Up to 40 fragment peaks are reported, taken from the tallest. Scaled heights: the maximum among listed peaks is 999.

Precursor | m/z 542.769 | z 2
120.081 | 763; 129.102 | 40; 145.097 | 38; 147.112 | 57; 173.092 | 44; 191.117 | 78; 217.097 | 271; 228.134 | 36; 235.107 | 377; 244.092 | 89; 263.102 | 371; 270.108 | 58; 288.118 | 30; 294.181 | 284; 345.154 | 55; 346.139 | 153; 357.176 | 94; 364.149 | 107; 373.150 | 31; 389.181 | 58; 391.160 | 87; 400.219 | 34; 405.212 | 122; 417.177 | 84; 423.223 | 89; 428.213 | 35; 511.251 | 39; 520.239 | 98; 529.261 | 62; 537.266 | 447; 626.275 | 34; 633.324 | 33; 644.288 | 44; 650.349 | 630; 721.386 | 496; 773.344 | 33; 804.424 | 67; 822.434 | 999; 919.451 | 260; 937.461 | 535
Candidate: FDTAINEFK (secure)
Formula: C50H73N11O16 | Backbone bonds with an ion: 8 of 8 | Protein match: ATP synthase subunit alpha (atpA, P63675) | Taxon: Staphylococcus aureus
Assignments:
120.08: Imm-F
129.10: y1-H2O+
145.10: int(TA-CO)
147.11: y1+
173.09: int(TA)
228.13: int(IN)
235.11: a2+
244.09: int(NE)
263.10: b2+
270.11: int(DTA-H2O)
288.12: int(DTA)
294.18: y2+
346.14: b3-H2O+
357.18: int(INE)
364.15: b3+
373.15: int(NEF-H2O)
391.16: int(NEF)
400.22: int(TAIN)
405.21: y3-H2O+
417.18: b4-H2O+
423.22: y3+
428.21: int(AINE)
520.24: y4-NH3+
537.27: y4+
633.32: y5-NH3+
650.35: y5+
721.39: y6+
773.34: b7-H2O+
804.42: y7-H2O+
822.43: y7+
919.45: y8-H2O+
937.46: y8+

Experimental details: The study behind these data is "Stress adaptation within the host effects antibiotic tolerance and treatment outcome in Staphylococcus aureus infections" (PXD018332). Species: Staphylococcus aureus. Sample conditions: extract: insoluble protein fraction, trypsin digest. Proteins were proteolysed with trypsin. Which instrument? Q Exactive.